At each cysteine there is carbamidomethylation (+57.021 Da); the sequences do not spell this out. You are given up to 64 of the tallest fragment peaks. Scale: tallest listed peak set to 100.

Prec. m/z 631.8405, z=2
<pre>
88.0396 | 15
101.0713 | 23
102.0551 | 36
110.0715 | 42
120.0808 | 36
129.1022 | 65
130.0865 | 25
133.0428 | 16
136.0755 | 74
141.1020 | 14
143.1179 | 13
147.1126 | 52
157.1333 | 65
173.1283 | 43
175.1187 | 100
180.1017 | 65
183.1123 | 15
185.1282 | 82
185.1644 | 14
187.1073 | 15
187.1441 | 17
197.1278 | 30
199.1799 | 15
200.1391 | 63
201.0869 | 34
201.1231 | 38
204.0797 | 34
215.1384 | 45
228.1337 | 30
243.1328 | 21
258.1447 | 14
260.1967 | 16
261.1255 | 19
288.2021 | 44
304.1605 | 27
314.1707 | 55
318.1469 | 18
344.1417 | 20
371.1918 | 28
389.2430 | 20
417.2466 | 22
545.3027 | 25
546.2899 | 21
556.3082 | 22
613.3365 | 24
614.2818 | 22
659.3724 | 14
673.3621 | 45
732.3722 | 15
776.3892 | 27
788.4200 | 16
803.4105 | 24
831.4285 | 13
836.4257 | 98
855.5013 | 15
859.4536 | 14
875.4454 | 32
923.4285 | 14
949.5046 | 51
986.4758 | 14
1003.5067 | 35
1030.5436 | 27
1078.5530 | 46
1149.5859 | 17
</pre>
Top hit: LAELYQQEIR (confidence 99%)
Modifications: none
Formula: C56H91N15O18
Monoisotopic mass: 1261.6667 Da
Error: -0.2 ppm
Share of listed intensity explained: 39%
Cleavages seen: 9 of 9
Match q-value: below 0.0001
Precursor neutral mass: 1261.666 Da
Fragment ions:
<pre>
88.0396 | 15 unknown
101.0713 | 23 imm. Q
102.0551 | 36 imm. E
110.0715 | 42 unknown
120.0808 | 36 unknown
129.1022 | 65 unknown
130.0865 | 25 unknown
133.0428 | 16 unknown
136.0755 | 74 imm. Y
141.1020 | 14 unknown
143.1179 | 13 unknown
147.1126 | 52 unknown
157.1333 | 65 a2
173.1283 | 43 unknown
175.1187 | 100 y1
180.1017 | 65 unknown
183.1123 | 15 unknown
185.1282 | 82 b2
185.1644 | 14 unknown
187.1073 | 15 unknown
187.1441 | 17 unknown
197.1278 | 30 unknown
199.1799 | 15 unknown
200.1391 | 63 unknown
201.0869 | 34 unknown
201.1231 | 38 unknown
204.0797 | 34 unknown
215.1384 | 45 unknown
228.1337 | 30 unknown
243.1328 | 21 unknown
258.1447 | 14 unknown
260.1967 | 16 unknown
261.1255 | 19 unknown
288.2021 | 44 y2
304.1605 | 27 unknown
314.1707 | 55 b3
318.1469 | 18 unknown
344.1417 | 20 unknown
371.1918 | 28 internal-QEI
389.2430 | 20 unknown
417.2466 | 22 y3
545.3027 | 25 y4
546.2899 | 21 unknown
556.3082 | 22 unknown
613.3365 | 24 unknown
614.2818 | 22 unknown
659.3724 | 14 unknown
673.3621 | 45 y5
732.3722 | 15 unknown
776.3892 | 27 unknown
788.4200 | 16 unknown
803.4105 | 24 unknown
831.4285 | 13 unknown
836.4257 | 98 y6
855.5013 | 15 unknown
859.4536 | 14 unknown
875.4454 | 32 unknown
923.4285 | 14 unknown
949.5046 | 51 y7
986.4758 | 14 unknown
1003.5067 | 35 unknown
1030.5436 | 27 unknown
1078.5530 | 46 y8
1149.5859 | 17 y9
</pre>

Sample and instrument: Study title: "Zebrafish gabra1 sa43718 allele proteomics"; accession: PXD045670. Origin (species): Danio rerio. TCA precipitation, PreOmics iST tryptic digestion, C18 nanoLC (180 min gradient), Q Exactive Plus DDA top10 positive mode, label-free spectral counts. Sample details: material: whole brain homogenate. The protease here was trypsin.